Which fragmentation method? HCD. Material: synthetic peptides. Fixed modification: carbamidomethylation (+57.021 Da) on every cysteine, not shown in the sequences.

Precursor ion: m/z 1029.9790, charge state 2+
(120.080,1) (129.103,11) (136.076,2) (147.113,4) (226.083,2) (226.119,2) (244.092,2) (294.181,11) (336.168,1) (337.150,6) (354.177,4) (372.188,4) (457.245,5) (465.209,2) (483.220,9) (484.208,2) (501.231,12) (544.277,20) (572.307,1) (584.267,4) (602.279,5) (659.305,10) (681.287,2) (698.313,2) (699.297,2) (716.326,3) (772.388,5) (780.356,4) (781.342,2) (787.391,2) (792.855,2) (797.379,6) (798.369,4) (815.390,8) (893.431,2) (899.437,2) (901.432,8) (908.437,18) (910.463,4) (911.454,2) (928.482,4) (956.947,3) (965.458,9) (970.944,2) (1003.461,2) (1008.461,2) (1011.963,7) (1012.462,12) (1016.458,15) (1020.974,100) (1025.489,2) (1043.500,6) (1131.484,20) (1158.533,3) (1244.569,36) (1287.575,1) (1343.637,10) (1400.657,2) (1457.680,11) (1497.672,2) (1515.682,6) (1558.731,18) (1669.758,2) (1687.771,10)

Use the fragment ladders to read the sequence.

In neutral form, the 2+ precursor at m/z 1029.9790 has a mass of 2057.943 Da.

Here is the y series, read from the C-terminus and starting from water plus a proton (19.018):
y1 147.113: +128.095 = K
y2 294.181: +147.068 = F
y3 457.245: +163.064 = Y
y4 544.277: +87.032 = S
y5 659.305: +115.028 = D
y6 772.388: +113.083 = L/I
y7 901.432: +129.044 = E
y8 1016.458: +115.026 = D
y9 1131.484: +115.026 = D
y10 1244.569: +113.085 = L/I
y11 1343.637: +99.068 = V
y12 1457.680: +114.043 = N
y13 1558.731: +101.051 = T
y14 1687.771: +129.040 = E
From the last y ion to the intact peptide (MH+): 371.18 = residues not identified by this step

b-ion series, N-terminus onward, starting at 1.007 (a proton):
b2 244.092: +243.085 = a mass that would fit D + Q, or E + N, or G + W
b3 372.188: +128.096 = K
b4 501.231: +129.043 = E
b5 602.279: +101.048 = T
b6 716.326: +114.047 = N
b7 815.390: +99.064 = V
b8 928.482: +113.092 = L/I
b9 1043.500: +115.018 = D
b10 1158.533: +115.033 = D
b11 1287.575: +129.042 = E
b12 1400.657: +113.082 = L/I
b13 1515.682: +115.025 = D

These steps get as far as {243.085}KETNVLDDELDSYFK, leaving the gaps open. Each L may be isoleucine.

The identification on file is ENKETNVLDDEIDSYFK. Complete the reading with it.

243.085: EN, 243.086 by calculation
Peptide mass: 2057.943 Da (calculated).

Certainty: 99%
Peak identities:
mz,ion
1020.97,precursor-18^2+
1244.57,y10
1131.48,y9
544.28,y4
1558.73,y13
908.44,y15^2+
1016.46,y8
501.23,b4
294.18,y2
1457.68,y12
129.10,y1-18
1343.64,y11
1687.77,y14
659.31,y5
965.46,y16^2+
483.22,b4-18
901.43,y7
815.39,b7
797.38,b7-18
1043.50,b9
1515.68,b13
602.28,b5
772.39,y6
457.25,y3
354.18,b3-18
584.27,b5-18
798.37,b7-17
372.19,b3
147.11,y1
928.48,b8
910.46,b8-18
716.33,b6
1158.53,b10
956.95,y16-17^2+
1497.67,b13-18
1025.49,b9-18
698.31,b6-18
699.30,b6-17
911.45,b8-17
484.21,b4-17
136.08,Imm-Y
244.09,b2
1669.76,y14-18
792.86,b14-18^2+
899.44,y15-18^2+
1400.66,b12
226.08,b2-18
787.39,a7
1287.58,b11
120.08,Imm-F